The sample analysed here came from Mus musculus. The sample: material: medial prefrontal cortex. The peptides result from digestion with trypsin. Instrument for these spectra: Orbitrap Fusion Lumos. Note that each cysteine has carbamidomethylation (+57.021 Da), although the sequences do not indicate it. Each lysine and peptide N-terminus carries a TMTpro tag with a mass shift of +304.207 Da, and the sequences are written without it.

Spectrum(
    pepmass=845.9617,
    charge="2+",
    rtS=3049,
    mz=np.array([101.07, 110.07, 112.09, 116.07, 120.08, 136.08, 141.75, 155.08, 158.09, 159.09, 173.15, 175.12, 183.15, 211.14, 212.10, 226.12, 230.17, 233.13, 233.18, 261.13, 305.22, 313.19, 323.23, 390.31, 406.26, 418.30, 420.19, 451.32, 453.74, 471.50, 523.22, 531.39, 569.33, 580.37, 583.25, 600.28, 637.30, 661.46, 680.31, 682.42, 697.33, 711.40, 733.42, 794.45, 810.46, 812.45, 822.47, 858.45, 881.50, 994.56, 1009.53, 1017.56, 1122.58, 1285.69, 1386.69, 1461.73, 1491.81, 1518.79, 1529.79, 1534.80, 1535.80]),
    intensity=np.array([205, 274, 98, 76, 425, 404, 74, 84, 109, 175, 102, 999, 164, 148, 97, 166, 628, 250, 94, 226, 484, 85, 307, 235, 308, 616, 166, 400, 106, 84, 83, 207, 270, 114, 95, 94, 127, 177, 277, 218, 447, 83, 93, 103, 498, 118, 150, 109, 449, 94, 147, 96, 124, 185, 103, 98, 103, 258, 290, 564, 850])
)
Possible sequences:
* TYLQALPYFDR (confidence 0.99)
Molecular formula: C74[13C]7H120N16[15N]2O21; Precursor error: +2.2 ppm; Intensity explained: 42%; Bond coverage: 8 of 10; Species: Mus musculus; Neutral mass: 1689.909 Da; Order taken from the database: Y8-D10
Annotation:
immonium Q 101.07
immonium R-17 112.09
immonium F 120.08
immonium Y 136.08
y1-17 158.09
y1 175.12
cleaved tag 305.22
internal LQA 313.19
b1 406.26
y3-17 420.19
internal PYFD 523.22
b2 569.33
y4-17 583.25
y4 600.28
y5-17 680.31
b3 682.42
y5 697.33
b4 810.46
b5 881.50
y8 1009.53
y9 1122.58